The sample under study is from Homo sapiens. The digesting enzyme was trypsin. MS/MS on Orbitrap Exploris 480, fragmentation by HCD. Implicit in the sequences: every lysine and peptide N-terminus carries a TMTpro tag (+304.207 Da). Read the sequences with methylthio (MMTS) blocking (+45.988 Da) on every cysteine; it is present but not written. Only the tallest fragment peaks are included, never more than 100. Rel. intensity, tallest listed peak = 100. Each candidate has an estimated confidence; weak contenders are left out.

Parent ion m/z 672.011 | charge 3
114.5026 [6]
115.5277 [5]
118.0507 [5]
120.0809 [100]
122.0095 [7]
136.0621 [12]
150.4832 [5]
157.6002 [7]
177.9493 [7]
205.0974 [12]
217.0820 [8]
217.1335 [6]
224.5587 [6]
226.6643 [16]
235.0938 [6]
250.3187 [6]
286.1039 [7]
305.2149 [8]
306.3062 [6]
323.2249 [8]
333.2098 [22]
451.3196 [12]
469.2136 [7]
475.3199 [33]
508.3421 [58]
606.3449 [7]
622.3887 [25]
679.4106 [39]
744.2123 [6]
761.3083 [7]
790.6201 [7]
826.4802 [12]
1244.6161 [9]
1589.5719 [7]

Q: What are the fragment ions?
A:
mz,ion
451.3196,y1
508.3421,y2
475.3199,b2
622.3887,b3
679.4106,b4
826.4802,b5
1244.6161,b9
205.0974,internal FG
217.0820,internal TD
120.0809,immonium F
305.2149,intact tag

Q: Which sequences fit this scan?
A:
- GIFGFTDSDCIGK - very high, 99%

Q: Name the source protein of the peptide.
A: Tryptophan--tRNA ligase, cytoplasmic (WARS1, P23381), residues 265 to 277.

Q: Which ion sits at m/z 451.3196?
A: The m/z 451.3196 peak is y1, meaning the last residue (K), charge 1+.

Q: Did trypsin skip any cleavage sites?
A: None were missed.

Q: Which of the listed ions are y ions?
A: y1 and y2.